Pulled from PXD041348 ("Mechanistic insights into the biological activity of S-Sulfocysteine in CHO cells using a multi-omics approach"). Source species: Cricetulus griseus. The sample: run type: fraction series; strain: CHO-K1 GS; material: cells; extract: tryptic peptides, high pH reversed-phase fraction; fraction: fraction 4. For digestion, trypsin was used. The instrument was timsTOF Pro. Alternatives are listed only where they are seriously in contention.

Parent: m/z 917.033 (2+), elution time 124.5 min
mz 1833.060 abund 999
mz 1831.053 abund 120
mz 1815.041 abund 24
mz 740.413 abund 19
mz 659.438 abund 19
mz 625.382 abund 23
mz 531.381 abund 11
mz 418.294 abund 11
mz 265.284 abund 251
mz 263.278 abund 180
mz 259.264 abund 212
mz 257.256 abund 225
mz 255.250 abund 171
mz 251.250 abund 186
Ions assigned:
mz,ion
625.382,y3 +SSK(tmtpro)
740.413,y4 +D
418.294,b1 +(tmtpro)-I
531.381,b2 +L
659.438,b3 +Q
1833.060,precursor
Sequence: (tmtpro)-ILQSFTVDSSK(tmtpro) (very likely, 90%)
Chemical formula: C70[13C]14H139N15[15N]4O25; Matched intensity: 44%; Bonds covered: 5 of 10; Observed mass: 1832.051 Da